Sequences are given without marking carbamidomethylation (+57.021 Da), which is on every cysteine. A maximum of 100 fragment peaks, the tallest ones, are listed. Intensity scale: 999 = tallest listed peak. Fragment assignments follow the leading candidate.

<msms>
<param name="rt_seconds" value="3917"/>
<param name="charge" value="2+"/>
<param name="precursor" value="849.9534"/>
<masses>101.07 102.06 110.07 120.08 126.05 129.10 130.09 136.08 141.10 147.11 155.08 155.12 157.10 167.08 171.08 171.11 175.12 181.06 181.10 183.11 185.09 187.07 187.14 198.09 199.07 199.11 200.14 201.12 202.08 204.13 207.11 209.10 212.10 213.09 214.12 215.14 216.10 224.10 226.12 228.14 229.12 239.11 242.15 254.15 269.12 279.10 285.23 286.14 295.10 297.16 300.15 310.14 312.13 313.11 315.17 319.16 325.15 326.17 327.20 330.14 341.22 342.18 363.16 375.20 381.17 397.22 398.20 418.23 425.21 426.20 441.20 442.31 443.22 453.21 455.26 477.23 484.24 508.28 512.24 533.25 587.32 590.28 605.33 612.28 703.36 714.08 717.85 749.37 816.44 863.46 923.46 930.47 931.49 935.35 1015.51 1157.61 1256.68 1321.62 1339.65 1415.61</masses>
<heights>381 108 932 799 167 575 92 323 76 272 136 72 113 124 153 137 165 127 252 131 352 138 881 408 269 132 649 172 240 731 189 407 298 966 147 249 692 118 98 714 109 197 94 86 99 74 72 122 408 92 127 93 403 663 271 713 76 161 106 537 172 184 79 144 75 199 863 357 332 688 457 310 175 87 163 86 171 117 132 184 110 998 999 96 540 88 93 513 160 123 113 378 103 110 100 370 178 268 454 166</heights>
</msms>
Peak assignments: y1 (147.11); y2 (204.13); y3 (319.16); y4 (418.23); y5 (533.25); y6 (590.28); y7 (703.36); y8 (816.44); y9 (930.47); y11 (1157.61); y12 (1256.68); b2 (216.10); b3 (330.14); b4 (443.22); y1-H2O (129.10); y1-NH3 (130.09); b2-H2O (198.09); b2-NH3 (199.07); b3-H2O (312.13); b3-NH3 (313.11); b4-H2O (425.21); b4-NH3 (426.20); a1 (101.07); internal-LGD (286.14); internal-SNI-H2O (297.16); internal-SNI (315.17); internal-NIV (327.20); internal-INL (341.22); internal-NIN (342.18); internal-NINL (455.26)
Potential peptides:
#1 QSNIVNINLLGDVN(deam)GK 0.99
PTMs: deamidation on N14 | Mass error: -1.5 ppm | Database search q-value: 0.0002 | Precursor neutral mass: 1697.892 Da | Stretches of unproven order: Q1-S2, N6-I7

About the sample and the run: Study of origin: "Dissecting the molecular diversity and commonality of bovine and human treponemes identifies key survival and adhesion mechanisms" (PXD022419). The sample: material: cell pellet. Peptides were produced with trypsin as the protease. The experiment used Q Exactive as its mass spectrometer.